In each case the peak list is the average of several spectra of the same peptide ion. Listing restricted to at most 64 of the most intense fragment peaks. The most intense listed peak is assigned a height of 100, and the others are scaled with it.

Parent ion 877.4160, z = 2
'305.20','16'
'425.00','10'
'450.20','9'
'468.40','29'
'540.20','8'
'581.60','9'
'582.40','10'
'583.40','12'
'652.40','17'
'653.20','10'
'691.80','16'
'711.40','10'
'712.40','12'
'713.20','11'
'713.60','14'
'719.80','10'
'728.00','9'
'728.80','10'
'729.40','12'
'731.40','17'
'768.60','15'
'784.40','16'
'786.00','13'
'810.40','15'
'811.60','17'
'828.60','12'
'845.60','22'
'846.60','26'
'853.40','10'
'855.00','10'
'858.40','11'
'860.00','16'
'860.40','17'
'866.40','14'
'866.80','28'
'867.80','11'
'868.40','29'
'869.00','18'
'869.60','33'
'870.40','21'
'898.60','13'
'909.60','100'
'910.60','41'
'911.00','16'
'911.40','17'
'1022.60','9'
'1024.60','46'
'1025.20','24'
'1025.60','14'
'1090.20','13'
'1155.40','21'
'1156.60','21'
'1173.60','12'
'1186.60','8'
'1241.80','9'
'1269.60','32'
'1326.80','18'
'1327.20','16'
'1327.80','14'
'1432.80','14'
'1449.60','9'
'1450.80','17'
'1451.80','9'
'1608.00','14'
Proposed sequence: VSLQGNMDPC[+57.0215]ALYGTK [99%]
PTMs: carbamidomethylation on C10 | Elemental formula: C74H120N20O25S2 | Monoisotopic mass: 1752.8175 Da | Intensity explained: 42% | Bonds covered: 10 of 15 | Source protein: Uroporphyrinogen decarboxylase (urod, Q9PTS2) | Protein's organism: Danio rerio | Order taken from the database: V1-S2, N6-M7, P9-C10, L12-Y13, G14-T15
Explained peaks: 305.20 y3 | 581.60 y5 | 652.40 y6 | 909.60 y8 | 1024.60 y9 | 1269.60 y11 | 1326.80 y12 | 728.00 y13++ | 784.40 y14++ | 845.60 b8 | 1173.60 b11 | 1449.60 b13 | 1608.00 b15 | 582.40 b6-NH3 | 712.40 b7-H2O | 713.60 b7-NH3 | 1432.80 b13-NH3 | 468.40 y4 or b5-NH3 | 868.40 parent-H2O++ | 910.60 y8 isotope

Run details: Sampled organism(s): Danio rerio. Which fragmentation method? CID. Low-resolution MS/MS; allow 0.5 m/z on fragment masses.